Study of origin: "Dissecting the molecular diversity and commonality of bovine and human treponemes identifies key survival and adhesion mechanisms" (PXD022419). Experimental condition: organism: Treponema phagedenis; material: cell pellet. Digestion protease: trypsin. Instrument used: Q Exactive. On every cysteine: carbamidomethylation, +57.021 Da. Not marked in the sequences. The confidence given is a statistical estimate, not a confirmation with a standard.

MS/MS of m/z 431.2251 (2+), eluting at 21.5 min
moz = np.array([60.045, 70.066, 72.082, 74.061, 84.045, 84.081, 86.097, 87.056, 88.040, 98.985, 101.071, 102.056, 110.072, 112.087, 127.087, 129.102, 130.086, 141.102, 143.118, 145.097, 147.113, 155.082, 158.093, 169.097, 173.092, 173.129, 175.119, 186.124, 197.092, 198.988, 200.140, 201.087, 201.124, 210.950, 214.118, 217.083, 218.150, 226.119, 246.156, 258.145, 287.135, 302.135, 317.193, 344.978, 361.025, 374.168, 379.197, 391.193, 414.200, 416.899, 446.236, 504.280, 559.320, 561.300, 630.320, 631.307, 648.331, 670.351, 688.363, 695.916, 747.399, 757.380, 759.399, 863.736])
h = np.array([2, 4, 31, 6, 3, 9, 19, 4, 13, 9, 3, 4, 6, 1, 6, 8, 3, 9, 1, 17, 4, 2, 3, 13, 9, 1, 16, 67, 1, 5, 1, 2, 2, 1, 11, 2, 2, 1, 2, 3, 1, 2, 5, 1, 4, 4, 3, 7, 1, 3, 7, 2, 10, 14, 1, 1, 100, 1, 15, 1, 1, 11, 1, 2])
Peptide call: NVSGLSER [0.99]
Mass error: +0.5 ppm
Intensity explained: 59%
Cleavages seen: 6 of 7
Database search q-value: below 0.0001
Precursor neutral mass: 860.436 Da
Peak assignments: 175.119 (y1+); 391.193 (y3+); 504.280 (y4+); 561.300 (y5+); 648.331 (y6+); 747.399 (y7+); 214.118 (b2+); 158.093 (y1-NH3+); 287.135 (y2-NH3+); 374.168 (y3-NH3+); 630.320 (y6-H2O+); 631.307 (y6-NH3+); 197.092 (b2-NH3+); 87.056 (a1+); 186.124 (a2+); 173.129 (int. LS-CO); 201.124 (int. LS); 217.083 (int. SE); 258.145 (int. SGL); 60.045 (imm(S)); 72.082 (imm(V)); 84.045 (imm(E-H2O)); 86.097 (imm(L/I)); 102.056 (imm(E)); 112.087 (imm(R-NH3))
Probably co-isolated: TAELEAAR [z=2] - 173.092 (b2+); 246.156 (y2+); 302.135 (b3+); 317.193 (y3+); 446.236 (y4+); 559.320 (y5+); 688.363 (y6+); 759.399 (y7+)